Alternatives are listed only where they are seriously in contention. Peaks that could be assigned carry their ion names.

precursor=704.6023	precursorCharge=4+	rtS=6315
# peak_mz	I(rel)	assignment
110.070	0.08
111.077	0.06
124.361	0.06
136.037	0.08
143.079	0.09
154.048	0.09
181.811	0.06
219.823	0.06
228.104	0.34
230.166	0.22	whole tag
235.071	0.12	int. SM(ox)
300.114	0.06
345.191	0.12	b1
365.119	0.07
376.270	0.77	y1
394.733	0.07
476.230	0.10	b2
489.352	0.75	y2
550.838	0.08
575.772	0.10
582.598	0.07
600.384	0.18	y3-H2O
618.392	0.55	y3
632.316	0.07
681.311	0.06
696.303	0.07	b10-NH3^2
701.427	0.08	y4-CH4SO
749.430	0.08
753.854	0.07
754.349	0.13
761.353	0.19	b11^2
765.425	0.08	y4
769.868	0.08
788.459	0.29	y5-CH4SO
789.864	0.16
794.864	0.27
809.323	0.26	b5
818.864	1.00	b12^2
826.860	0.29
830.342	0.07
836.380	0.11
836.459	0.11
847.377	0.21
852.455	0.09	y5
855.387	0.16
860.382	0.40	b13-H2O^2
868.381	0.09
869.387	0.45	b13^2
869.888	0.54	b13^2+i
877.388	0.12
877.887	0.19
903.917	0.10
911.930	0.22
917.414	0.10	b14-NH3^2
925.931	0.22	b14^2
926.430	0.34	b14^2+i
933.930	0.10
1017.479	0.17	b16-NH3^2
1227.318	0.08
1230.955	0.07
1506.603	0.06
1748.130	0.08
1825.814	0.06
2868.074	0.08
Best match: (tmt)-DMMSDLTRNDLDTLLSM(ox)EIK(tmt)
Assignment confidence: 0.99
Theoretical neutral mass: 2814.4219 Da | Cleavages seen: 12 of 19 | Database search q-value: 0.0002

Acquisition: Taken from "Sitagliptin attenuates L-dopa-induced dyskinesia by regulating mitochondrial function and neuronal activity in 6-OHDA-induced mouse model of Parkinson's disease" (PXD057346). The sample was sourced from Mus musculus. Conditions of this sample: run type: fraction series; material: striatum; mixed conditions: vehicle + L-dopa and sitagliptin + L-dopa; fraction: fraction 03. Proteolysis was carried out with trypsin. Instrument used: Orbitrap Exploris 240. Fragmentation used: HCD.